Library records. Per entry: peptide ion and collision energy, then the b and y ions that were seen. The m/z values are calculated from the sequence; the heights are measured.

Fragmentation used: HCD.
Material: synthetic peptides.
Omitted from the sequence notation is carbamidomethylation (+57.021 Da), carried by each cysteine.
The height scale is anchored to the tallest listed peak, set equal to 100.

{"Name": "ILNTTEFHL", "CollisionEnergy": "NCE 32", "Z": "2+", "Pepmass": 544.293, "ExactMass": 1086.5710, "MZ": [132.102, 227.175, 269.161, 341.218, 416.229, 478.745, 545.272, 646.320, 747.367, 861.410, 956.484, 974.494], "intensity": [2, 42, 68, 8, 30, 6, 14, 25, 30, 100, 5, 31], "assignment": ["y(1)", "b(2)", "y(2)", "b(3)", "y(3)", "b(8)^2", "y(4)", "y(5)", "y(6)", "y(7)", "b(8)", "y(8)"]}

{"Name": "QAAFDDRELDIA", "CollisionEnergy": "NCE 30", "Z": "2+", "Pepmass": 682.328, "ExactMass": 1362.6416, "MZ": [200.103, 203.139, 271.140, 418.208, 467.207, 581.262, 637.804, 716.394, 804.363, 831.421, 933.406, 946.448, 1046.490, 1093.516, 1161.517, 1164.553], "intensity": [100, 17, 39, 2, 2, 18, 6, 4, 2, 14, 5, 21, 11, 36, 77, 81], "assignment": ["b(2)", "y(2)", "b(3)", "b(4)", "b(8)^2", "b(10)^2", "b(11)^2", "y(6)", "b(7)", "y(7)", "b(8)", "y(8)", "b(9)", "y(9)", "b(10)", "y(10)"]}

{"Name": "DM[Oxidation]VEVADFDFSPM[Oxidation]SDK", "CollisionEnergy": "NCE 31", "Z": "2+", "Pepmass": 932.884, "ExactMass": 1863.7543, "MZ": [147.113, 263.070, 349.172, 362.138, 491.181, 590.249, 593.260, 661.286, 680.292, 827.360, 942.387, 1089.456, 1204.483, 1275.520, 1374.588, 1503.631], "intensity": [2, 100, 7, 46, 46, 10, 57, 3, 25, 18, 15, 17, 18, 37, 16, 8], "assignment": ["y(1)", "b(2)", "y(3)", "b(3)", "b(4)", "b(5)", "y(5)", "b(6)", "y(6)", "y(7)", "y(8)", "y(9)", "y(10)", "y(11)", "y(12)", "y(13)"]}

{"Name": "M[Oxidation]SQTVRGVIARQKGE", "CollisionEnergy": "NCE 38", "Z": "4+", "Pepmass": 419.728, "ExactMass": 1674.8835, "MZ": [148.060, 205.082, 235.075, 333.177, 344.690, 371.888, 401.233, 404.911, 438.593, 479.277, 481.279, 510.284, 557.328, 606.862, 617.337, 657.386, 688.374, 801.458, 900.526, 957.548], "intensity": [83, 51, 4, 19, 11, 32, 34, 37, 47, 19, 10, 9, 13, 25, 22, 100, 67, 35, 3, 13], "assignment": ["y(1)", "y(2)", "b(2)", "y(3)", "y(6)^2", "y(10)^3", "y(7)^2", "y(11)^3", "y(12)^3", "y(9)^2", "y(13)^3", "b(14)^3", "y(10)^2", "y(11)^2", "y(5)", "y(12)^2", "y(6)", "y(7)", "y(8)", "y(9)"]}

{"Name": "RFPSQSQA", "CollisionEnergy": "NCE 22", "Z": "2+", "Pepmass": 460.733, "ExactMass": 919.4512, "MZ": [218.114, 304.177, 305.146, 308.664, 352.180, 416.209, 488.262, 616.320, 703.352, 831.411], "intensity": [23, 20, 18, 21, 38, 19, 14, 100, 40, 9], "assignment": ["y(2)", "b(2)", "y(3)", "b(5)^2", "b(6)^2", "b(7)^2", "b(4)", "b(5)", "b(6)", "b(7)"]}

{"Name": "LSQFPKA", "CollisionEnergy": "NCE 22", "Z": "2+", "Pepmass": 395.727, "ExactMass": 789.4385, "MZ": [201.123, 218.150, 295.668, 315.203, 329.182, 339.184, 351.203, 462.271, 476.250, 573.303, 590.330, 677.362], "intensity": [32, 8, 12, 37, 4, 4, 3, 31, 5, 18, 49, 100], "assignment": ["b(2)", "y(2)", "y(5)^2", "y(3)", "b(3)", "y(6)^2", "b(6)^2", "y(4)", "b(4)", "b(5)", "y(5)", "y(6)"]}

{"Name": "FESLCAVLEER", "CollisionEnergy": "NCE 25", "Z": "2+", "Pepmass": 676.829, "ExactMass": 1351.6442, "MZ": [175.119, 277.118, 304.162, 364.150, 433.204, 438.716, 477.234, 495.258, 538.774, 603.295, 637.265, 645.357, 708.302, 716.394, 807.371, 876.424, 920.455, 989.508, 1076.541, 1205.583], "intensity": [13, 100, 21, 50, 32, 17, 8, 6, 12, 5, 5, 40, 5, 61, 6, 100, 2, 25, 98, 6], "assignment": ["y(1)", "b(2)", "y(2)", "b(3)", "y(3)", "y(7)^2", "b(4)", "y(8)^2", "y(9)^2", "y(10)^2", "b(5)", "y(5)", "b(6)", "y(6)", "b(7)", "y(7)", "b(8)", "y(8)", "y(9)", "y(10)"]}

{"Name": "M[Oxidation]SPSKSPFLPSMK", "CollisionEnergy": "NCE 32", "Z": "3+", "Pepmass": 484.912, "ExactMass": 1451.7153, "MZ": [147.113, 231.623, 235.075, 278.153, 288.165, 365.185, 366.173, 410.225, 419.159, 453.741, 462.238, 517.789, 547.254, 561.305, 575.322, 609.831, 634.286, 653.347, 722.391, 819.443, 878.408, 906.475, 1034.570, 1121.602], "intensity": [18, 17, 22, 13, 2, 13, 4, 14, 1, 2, 100, 3, 2, 4, 22, 14, 2, 4, 11, 24, 5, 14, 2, 3], "assignment": ["y(1)", "y(4)^2", "b(2)", "y(2)", "y(5)^2", "y(3)", "b(7)^2", "y(7)^2", "b(4)", "y(8)^2", "y(4)", "y(9)^2", "b(5)", "y(10)^2", "y(5)", "y(11)^2", "b(6)", "y(12)^2", "y(6)", "y(7)", "b(8)", "y(8)", "y(9)", "y(10)"]}

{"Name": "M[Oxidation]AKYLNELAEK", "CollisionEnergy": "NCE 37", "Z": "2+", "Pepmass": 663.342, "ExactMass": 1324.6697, "MZ": [147.113, 219.080, 276.155, 347.193, 369.186, 433.707, 460.277, 510.238, 554.306, 589.319, 623.322, 703.362, 737.365, 816.446, 866.408, 979.509, 1107.604, 1178.642], "intensity": [96, 49, 53, 88, 6, 29, 53, 28, 27, 22, 23, 59, 23, 77, 56, 100, 35, 7], "assignment": ["y(1)", "b(2)", "y(2)", "y(3)", "b(6)^2", "b(7)^2", "y(4)", "b(4)", "y(9)^2", "y(5)", "b(5)", "y(6)", "b(6)", "y(7)", "b(7)", "y(8)", "y(9)", "y(10)"]}

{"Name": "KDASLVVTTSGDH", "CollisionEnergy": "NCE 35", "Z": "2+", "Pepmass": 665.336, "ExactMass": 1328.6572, "MZ": [156.077, 244.129, 271.104, 315.166, 328.125, 357.213, 415.157, 515.282, 516.205, 614.351, 617.253, 716.321, 815.389, 928.473, 1015.505, 1086.543, 1201.570], "intensity": [100, 52, 29, 38, 38, 14, 62, 24, 38, 24, 81, 62, 43, 19, 24, 29, 29], "assignment": ["y(1)", "b(2)", "y(2)", "b(3)", "y(3)", "b(7)^2", "y(4)", "b(5)", "y(5)", "b(6)", "y(6)", "y(7)", "y(8)", "y(9)", "y(10)", "y(11)", "y(12)"]}